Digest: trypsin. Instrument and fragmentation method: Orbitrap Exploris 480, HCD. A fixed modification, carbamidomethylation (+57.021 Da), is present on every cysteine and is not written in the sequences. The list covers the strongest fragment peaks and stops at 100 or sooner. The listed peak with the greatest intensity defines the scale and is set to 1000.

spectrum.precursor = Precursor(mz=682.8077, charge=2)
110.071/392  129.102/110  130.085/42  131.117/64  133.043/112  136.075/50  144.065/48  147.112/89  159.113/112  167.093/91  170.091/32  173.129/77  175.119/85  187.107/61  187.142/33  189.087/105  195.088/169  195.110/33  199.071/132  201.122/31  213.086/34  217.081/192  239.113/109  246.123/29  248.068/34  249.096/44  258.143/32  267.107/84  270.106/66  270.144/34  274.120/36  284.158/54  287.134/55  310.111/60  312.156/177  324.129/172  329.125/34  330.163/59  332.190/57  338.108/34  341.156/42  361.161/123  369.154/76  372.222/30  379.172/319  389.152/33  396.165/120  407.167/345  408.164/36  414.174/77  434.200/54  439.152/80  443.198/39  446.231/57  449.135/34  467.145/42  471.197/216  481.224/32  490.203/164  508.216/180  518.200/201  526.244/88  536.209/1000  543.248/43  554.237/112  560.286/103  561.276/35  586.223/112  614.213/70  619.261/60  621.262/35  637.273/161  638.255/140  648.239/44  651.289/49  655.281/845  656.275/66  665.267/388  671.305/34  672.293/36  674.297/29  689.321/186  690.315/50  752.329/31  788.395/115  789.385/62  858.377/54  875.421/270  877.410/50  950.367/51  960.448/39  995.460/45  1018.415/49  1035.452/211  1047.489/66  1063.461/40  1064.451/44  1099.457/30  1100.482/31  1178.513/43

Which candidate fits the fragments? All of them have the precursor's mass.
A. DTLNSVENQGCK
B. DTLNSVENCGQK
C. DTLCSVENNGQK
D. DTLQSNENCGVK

It's C: DTLCSVENNGQK. Matched b and y ions by option: 4 for A, 5 for B, 11 for C and 4 for D.

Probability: 0.99
Annotated peaks: [(129.102, "y1-H2O"), (130.085, "y1-NH3"), (133.043, "Imm-C(cam)"), (147.112, "y1"), (189.087, "a2"), (199.071, "b2-H2O"), (217.081, "b2"), (258.143, "y2-NH3"), (312.156, "b3-H2O"), (330.163, "b3"), (332.190, "y3"), (414.174, "internal NNGQ"), (446.231, "y4"), (490.203, "b4"), (543.248, "y5-NH3"), (560.286, "y5"), (671.305, "y6-H2O"), (672.293, "y6-NH3"), (674.297, "precursor-NH3 2+"), (689.321, "y6"), (788.395, "y7"), (875.421, "y8"), (1018.415, "y9-NH3"), (1035.452, "y9")]